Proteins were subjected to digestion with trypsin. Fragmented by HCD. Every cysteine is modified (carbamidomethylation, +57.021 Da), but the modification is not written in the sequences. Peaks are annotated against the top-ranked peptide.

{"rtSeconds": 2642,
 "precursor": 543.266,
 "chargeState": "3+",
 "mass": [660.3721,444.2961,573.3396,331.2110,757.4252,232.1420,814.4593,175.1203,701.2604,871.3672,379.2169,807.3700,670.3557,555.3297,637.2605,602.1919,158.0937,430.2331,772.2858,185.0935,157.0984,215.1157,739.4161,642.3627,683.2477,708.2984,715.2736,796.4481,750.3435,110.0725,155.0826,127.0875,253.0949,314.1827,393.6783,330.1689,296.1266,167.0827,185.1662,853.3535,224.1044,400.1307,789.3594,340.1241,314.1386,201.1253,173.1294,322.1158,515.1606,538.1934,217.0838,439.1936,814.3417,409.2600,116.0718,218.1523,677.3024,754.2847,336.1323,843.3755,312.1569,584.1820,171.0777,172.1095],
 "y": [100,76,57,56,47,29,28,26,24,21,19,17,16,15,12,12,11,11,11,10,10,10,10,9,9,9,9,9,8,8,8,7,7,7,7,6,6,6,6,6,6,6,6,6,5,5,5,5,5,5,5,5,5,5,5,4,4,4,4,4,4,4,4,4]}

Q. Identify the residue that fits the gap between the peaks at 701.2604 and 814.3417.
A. The match is leucine or isoleucine (L/I): gap 113.0813, residue mass 113.0841.

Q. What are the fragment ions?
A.
ion	m/z
imm. H	110.0725
internal-GP-CO	127.0875
internal-GP	155.0826
internal-VG	157.0984
y1-NH3	158.0937
internal-PS-H2O	167.0827
y1	175.1203
internal-PS	185.0935
y2-NH3	215.1157
internal-SE	217.0838
y2	232.1420
internal-DH	253.0949
internal-PSE-H2O	296.1266
internal-SEL-H2O	312.1569
internal-PSE	314.1386
y3-NH3	314.1827
internal-SEL	330.1689
y3	331.2110
y7++	379.2169
internal-DHM(+15.99)	400.1307
b4	439.1936
y4	444.2961
internal-DHM(+15.99)D	515.1606
y5-H2O	555.3297
y5	573.3396
b6-CH4SO	637.2605
y6-H2O	642.3627
y6	660.3721
b6-H2O	683.2477
b6	701.2604
y7-H2O	739.4161
b7-CH4SO	750.3435
y7	757.4252
b8-CH4SO	807.3700
b7	814.3417
a8	843.3755
b8-H2O	853.3535
b8	871.3672

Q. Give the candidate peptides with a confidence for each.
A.
* VSDHM(+15.99)DLGPSELVGR [confident, 99%]

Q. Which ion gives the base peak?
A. m/z 660.3721 is due to y6, that is, the last 6 residues (SELVGR), charge 1+.

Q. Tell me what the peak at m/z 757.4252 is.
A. The ion observed at m/z 757.4252 is y7. It represents the last 7 residues (PSELVGR), charge 1+.